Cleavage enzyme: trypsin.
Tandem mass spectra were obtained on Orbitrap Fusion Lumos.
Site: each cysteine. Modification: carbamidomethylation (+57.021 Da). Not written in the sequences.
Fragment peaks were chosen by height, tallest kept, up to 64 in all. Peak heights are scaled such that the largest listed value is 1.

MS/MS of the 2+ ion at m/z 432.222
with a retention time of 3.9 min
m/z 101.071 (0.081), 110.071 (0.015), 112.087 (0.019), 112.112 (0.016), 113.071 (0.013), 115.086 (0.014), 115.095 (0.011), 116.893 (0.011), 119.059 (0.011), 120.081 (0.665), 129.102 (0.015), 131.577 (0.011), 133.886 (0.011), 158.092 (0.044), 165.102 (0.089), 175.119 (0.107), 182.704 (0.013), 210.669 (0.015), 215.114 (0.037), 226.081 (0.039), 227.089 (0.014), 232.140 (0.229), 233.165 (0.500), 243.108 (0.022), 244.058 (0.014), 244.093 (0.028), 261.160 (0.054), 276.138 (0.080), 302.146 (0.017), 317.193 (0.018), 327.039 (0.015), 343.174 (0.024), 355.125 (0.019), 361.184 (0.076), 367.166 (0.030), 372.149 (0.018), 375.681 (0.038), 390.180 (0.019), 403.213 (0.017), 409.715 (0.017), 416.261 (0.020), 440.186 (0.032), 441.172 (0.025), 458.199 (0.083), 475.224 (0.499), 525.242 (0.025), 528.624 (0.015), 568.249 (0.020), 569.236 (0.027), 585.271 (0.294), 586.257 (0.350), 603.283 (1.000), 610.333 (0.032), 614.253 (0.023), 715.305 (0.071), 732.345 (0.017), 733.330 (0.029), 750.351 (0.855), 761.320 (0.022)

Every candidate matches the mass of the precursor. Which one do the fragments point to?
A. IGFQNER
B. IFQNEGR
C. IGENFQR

(B)
Matches among the b and y ions: 3 for A, 9 for B and 3 for C.

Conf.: high
Labelled peaks: 101.071 -> Imm-Q, 112.087 -> Imm-R-17, 120.081 -> Imm-F, 158.092 -> y1-17, 175.119 -> y1, 215.114 -> y2-17, 226.081 -> NE-18 internal, 232.140 -> y2, 233.165 -> a2, 243.108 -> QN internal, 244.093 -> NE internal, 261.160 -> b2, 302.146 -> y5^2, 343.174 -> y3-18, 361.184 -> y3, 367.166 -> y6-17^2, 372.149 -> QNE internal, 375.681 -> y6^2, 390.180 -> FQN internal, 458.199 -> y4-17, 475.224 -> y4, 585.271 -> y5-18, 586.257 -> y5-17, 603.283 -> y5, 732.345 -> y6-18, 733.330 -> y6-17, 750.351 -> y6